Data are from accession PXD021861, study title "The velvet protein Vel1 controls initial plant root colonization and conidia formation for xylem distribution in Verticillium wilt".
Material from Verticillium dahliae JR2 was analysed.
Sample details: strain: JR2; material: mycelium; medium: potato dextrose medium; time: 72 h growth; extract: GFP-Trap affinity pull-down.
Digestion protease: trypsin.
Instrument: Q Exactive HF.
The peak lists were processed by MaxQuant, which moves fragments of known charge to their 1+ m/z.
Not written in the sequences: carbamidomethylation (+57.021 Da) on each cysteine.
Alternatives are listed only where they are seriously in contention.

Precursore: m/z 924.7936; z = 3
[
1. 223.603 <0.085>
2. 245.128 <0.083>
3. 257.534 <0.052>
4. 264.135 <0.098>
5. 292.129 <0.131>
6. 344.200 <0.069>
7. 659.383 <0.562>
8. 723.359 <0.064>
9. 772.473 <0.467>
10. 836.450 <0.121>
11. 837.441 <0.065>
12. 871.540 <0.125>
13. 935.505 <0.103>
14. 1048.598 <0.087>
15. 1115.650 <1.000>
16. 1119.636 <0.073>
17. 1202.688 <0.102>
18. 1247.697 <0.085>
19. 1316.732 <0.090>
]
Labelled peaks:
659.38	y6+
772.47	y7+ +I
871.54	y8+ +V
1115.65	y10+ +PF
1202.69	y11+ +S
1316.73	y12+ +N
292.13	b2+ +QY
264.14	a2+
245.13	PF internal
Leading candidate: QYTFWDLDSSAAANSPFVIGNLLSR
Estimated confidence: probable, 90%
Next best: none
PTMs: none
Elemental formula: C126H186N32O39
Order not shown by the fragments: Q1-Y2, T3-A13, P16-F17, G20-R25